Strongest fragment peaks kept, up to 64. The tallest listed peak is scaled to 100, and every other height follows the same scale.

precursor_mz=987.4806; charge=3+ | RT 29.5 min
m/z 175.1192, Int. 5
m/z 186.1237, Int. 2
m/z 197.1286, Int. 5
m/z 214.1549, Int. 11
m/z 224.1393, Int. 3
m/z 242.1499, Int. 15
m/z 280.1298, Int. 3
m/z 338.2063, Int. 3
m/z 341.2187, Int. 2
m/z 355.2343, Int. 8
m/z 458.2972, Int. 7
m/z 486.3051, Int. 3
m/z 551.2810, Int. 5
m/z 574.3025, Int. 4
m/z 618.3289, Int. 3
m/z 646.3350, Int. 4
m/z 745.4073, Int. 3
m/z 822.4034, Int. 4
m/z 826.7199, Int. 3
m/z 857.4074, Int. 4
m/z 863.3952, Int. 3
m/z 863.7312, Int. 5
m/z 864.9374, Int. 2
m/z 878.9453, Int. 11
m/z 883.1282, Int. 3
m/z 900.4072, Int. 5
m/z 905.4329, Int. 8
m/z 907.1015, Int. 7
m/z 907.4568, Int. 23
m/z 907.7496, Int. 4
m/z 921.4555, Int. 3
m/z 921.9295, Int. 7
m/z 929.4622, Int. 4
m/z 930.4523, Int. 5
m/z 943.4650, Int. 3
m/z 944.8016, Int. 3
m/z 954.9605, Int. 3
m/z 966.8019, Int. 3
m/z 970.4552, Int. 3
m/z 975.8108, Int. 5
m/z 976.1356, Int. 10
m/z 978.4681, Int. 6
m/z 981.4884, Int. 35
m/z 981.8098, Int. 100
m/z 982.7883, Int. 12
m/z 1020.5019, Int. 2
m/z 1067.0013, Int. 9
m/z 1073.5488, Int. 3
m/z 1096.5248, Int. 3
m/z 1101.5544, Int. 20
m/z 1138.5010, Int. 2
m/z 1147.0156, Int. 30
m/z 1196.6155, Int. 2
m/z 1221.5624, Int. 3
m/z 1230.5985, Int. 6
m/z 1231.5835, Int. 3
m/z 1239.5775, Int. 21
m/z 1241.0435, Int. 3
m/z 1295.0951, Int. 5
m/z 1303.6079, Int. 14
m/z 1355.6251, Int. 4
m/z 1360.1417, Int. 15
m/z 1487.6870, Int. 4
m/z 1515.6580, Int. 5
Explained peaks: y(1) = 175.1192 | y(4) = 486.3051 | y(5) = 646.3350 | y(6) = 745.4073 | y(7) = 905.4329 | y(9) = 1101.5544 | y(9)^2 = 551.2810 | y(10) = 1230.5985 | y(12) = 1487.6870 | y(13)^2 = 822.4034 | y(14)^2 = 878.9453 | y(15)^2 = 943.4650 | y(17)^2 = 1067.0013 | y(18)^2 = 1147.0156 | y(19)^2 = 1239.5775 | y(20)^2 = 1303.6079 | y(21)^2 = 1360.1417 | y(21)^3 = 907.1015 | b(2) = 242.1499 | b(3) = 355.2343 | y(3)-18^2 = 186.1237 | y(16)-17^2 = 978.4681 | y(18)-17^2 = 1138.5010 | y(20)-17^2 = 1295.0951 | b(2)-18 = 224.1393 | b(3)-17 = 338.2063 | b(7)-18 = 970.4552 | b(13)-17^2 = 857.4074 | b(14)-17^2 = 921.9295 | a(2) = 214.1549 | p-17^3 = 981.8098 | internal-PV = 197.1286
Interpretation: QLLQK(cam)C(cam)C(cam)SELRQEEPVC(cam)VC(cam)PTLR, fairly high, 90%
Elemental formula: C121H206N38O40S4 | Cleavages seen: 16 of 22 | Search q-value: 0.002 | Precursor neutral mass: 2959.420 Da

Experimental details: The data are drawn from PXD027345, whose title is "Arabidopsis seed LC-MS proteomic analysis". Source species: Arabidopsis thaliana. The protein sample was treated with trypsin for digestion. Acquired on Q Exactive HF with HCD.